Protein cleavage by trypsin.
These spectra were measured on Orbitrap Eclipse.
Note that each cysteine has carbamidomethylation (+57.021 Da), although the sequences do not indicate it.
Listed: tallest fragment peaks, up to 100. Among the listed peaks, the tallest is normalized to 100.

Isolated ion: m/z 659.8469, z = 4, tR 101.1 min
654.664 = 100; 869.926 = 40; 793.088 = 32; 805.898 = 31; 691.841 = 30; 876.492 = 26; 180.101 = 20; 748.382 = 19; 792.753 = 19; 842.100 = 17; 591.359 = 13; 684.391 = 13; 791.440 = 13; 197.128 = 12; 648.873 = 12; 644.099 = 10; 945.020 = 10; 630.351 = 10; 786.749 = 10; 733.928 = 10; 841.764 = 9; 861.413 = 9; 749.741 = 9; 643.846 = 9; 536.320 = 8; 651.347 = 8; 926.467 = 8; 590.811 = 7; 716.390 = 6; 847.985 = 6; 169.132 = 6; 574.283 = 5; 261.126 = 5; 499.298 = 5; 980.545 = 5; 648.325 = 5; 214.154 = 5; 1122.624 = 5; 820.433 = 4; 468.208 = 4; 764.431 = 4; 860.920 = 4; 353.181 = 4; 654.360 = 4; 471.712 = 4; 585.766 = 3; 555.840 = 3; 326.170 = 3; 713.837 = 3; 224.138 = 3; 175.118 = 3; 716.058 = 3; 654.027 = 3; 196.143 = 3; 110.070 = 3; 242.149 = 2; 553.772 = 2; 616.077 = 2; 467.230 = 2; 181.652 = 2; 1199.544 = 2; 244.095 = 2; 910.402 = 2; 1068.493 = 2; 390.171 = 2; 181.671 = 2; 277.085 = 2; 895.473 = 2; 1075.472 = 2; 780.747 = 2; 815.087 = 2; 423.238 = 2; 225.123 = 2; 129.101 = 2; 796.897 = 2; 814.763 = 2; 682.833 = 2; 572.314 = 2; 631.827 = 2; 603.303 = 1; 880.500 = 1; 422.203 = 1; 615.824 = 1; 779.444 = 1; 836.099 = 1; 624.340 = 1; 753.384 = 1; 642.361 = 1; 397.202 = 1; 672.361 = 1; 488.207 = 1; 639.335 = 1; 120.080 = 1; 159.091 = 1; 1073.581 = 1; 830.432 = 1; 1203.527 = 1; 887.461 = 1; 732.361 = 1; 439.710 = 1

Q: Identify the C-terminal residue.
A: Arginine (R).

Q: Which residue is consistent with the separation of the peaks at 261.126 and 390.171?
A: Gap of 129.045 observed, consistent with residue mass 129.043 for glutamate (E).

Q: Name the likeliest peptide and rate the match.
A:
1. LM[+15.9949]ETWAHGLDVADALGVIRPATQR	99%

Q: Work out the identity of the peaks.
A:
* 110.07 = imm(H)
* 159.09 = imm(W)
* 175.12 = y1
* 197.13 = b2-64
* 261.13 = b2
* 326.17 = b3-64
* 390.17 = b3
* 471.71 = b8^2+
* 499.30 = y9^2+
* 555.84 = y10^2+
* 572.31 = y5
* 585.77 = b10^2+
* 591.36 = y11^2+
* 630.35 = y18^3+
* 643.85 = precursor-64^4+
* 644.10 = precursor-64^4+ 13C
* 648.87 = y12^2+
* 654.03 = y19^3+
* 654.36 = y19^3+ 13C
* 684.39 = y13^2+
* 716.06 = y20^3+
* 716.39 = y20^3+ 13C
* 733.93 = y14^2+
* 749.74 = y21^3+
* 791.44 = y15^2+
* 792.75 = y22^3+
* 793.09 = y22^3+ 13C
* 841.76 = y23^3+
* 842.10 = y23^3+ 13C
* 847.99 = y16^2+
* 876.49 = y17^2+
* 945.02 = y18^2+
* 980.55 = y19^2+
* 1073.58 = y20^2+
Likely co-fragmented peptide: QLQDLSDREMLDLFTR, charge 3, m/z 660.67; its peaks: b2 242.15, y3 423.24, y4 536.32, y5 651.35, y6 764.43, y7 895.47